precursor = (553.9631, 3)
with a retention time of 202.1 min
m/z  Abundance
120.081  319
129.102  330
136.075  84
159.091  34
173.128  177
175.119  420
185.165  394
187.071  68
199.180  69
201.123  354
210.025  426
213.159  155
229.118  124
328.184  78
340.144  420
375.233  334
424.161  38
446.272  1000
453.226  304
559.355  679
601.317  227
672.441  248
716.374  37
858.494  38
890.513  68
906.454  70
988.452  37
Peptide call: VLDLGC[+57.0215]GSGELLASLR (confident)
PTMs: carbamidomethylation on C6
Monoisotopic mass: 1658.8662 Da
Precursor mass error: +0.8 ppm
Explained intensity: 63%
Bond coverage: 8 of 15
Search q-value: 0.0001
Organism: Pseudomonas putida
Peak annotations: 446.272 y4, 559.355 y5, 175.119 y1, 185.165 a2, 201.123 int SL, 375.233 y3, 672.441 y6, 173.128 int SL-CO, 213.159 b2, 229.118 int LD, 328.184 b3, 187.071 int GE, 858.494 y8, 988.452 b10

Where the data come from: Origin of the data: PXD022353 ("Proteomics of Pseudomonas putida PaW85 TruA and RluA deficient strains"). Sample organism: Pseudomonas putida KT2440. Conditions of this sample: strain: PaW85 (KT2440 isogenic); material: whole cells; genotype: truA deletion; medium: M9 glucose + casamino acids; time: mid-log phase. Protein digestion was performed with trypsin. The instrument used was LTQ Orbitrap XL.